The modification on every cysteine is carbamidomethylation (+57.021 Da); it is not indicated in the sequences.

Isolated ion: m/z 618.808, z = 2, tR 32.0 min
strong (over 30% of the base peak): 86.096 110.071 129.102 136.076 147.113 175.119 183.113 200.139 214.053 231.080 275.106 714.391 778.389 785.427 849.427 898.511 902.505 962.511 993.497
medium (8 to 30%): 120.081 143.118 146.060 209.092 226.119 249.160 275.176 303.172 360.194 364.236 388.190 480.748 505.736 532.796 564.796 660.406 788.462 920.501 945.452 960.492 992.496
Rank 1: (+42.01)-TMIATM(+15.99)LNQR
Assignment confidence: fair
Assignments: immonium L/I = 86.096 | y(1) = 175.119 | b(2) = 275.106 | a(3) = 360.194 | b(3) = 388.190 | y(6)-CH4SO = 714.391 | y(6) = 778.389 | y(7)-CH4SO = 785.427 | y(7) = 849.427 | y(8)-CH4SO = 898.511 | y(8) = 962.511

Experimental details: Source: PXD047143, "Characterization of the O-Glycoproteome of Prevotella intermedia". Derived from Prevotella intermedia ATCC 25611 = DSM 20706. Sample details: strain: ATCC 25611. Digested with trypsin. For these measurements the instrument was Orbitrap Fusion Lumos.